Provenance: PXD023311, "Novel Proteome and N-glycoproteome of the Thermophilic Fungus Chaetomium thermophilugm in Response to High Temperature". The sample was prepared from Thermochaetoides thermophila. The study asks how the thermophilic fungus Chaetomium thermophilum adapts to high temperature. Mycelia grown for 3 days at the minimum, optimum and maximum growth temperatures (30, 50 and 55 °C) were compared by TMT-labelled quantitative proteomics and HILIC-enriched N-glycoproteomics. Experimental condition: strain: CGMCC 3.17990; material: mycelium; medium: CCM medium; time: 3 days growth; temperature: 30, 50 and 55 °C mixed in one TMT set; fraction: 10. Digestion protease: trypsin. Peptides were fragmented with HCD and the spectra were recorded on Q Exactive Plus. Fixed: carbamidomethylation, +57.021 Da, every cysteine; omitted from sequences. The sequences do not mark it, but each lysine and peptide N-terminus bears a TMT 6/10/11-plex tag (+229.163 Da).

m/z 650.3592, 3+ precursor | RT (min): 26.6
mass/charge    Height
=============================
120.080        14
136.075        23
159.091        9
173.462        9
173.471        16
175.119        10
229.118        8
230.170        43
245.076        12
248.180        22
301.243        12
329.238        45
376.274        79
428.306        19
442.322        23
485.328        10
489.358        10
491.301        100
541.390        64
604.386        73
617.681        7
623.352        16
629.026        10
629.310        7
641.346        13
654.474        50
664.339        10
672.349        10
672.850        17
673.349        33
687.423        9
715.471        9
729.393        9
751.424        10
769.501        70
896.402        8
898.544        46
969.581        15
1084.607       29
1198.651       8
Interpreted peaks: 376.274: y1 +K | 491.301: y2 +D | 604.386: y3 +L | 751.424: y4 +M[+15.9949] | 329.238: b1 +V | 442.322: b2 +L | 541.390: b3 +V | 654.474: b4 +I | 769.501: b5 +D | 898.544: b6 +E | 969.581: b7 +A | 1084.607: b8 +D | 1198.651: b9 +N | 687.423: y4-CH4SO | 301.243: a1 | 629.026: precursor-CH4SO^3 | 229.118: internal-ID | 245.076: internal-DE | 230.170: tag ion
Sequences that fit:
1. VLVIDEADNM[+15.9949]LDK [0.99]
Molecular formula: C79[13C]8H147N17[15N]2O28S
Error: -1.8 ppm
Backbone bonds with an ion: 12 of 12
Protein: RNA helicase (CTHT_0052410, G0SDN5)
Organism: Chaetomium thermophilum
Residues whose order the peaks leave open: none